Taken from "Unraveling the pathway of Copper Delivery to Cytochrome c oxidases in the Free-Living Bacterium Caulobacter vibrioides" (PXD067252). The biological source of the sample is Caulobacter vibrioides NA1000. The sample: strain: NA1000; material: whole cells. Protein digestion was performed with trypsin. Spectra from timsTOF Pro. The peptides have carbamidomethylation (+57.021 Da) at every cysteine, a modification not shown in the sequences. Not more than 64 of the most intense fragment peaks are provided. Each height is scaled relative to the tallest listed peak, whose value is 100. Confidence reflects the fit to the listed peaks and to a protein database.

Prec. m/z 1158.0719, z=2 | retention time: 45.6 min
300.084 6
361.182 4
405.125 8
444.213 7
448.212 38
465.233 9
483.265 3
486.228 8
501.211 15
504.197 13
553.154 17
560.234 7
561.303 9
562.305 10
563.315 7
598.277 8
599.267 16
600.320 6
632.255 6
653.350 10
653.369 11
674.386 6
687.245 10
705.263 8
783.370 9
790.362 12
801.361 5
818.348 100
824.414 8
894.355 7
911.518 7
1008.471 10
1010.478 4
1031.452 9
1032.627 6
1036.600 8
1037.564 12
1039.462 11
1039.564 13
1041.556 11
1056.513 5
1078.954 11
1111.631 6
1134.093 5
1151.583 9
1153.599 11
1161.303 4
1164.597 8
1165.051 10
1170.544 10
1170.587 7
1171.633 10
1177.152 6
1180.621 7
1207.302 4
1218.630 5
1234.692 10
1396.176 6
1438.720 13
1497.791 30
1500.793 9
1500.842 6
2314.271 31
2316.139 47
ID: DSDVSNSLPDGVLDNILISDAR (confidence 90%)
Formula: C96H159N27O39
Calculated monoisotopic mass: 2314.1288 Da
Precursor mass error: +0.2 ppm
Bonds covered: 7 of 21
Protein match: TonB-dependent outer membrane receptor ChvT (chvT, A0A0H3CCA6)
Fragment assignments: 361.182 y3+, 448.212 y4+, 561.303 y5+, 674.386 y6+, 1497.791 y14+, 504.197 b5+, 705.263 b7+, 818.348 b8+, 1111.631 y10-H2O+, 300.084 b3-H2O+, 687.245 b7-H2O+, 790.362 a8+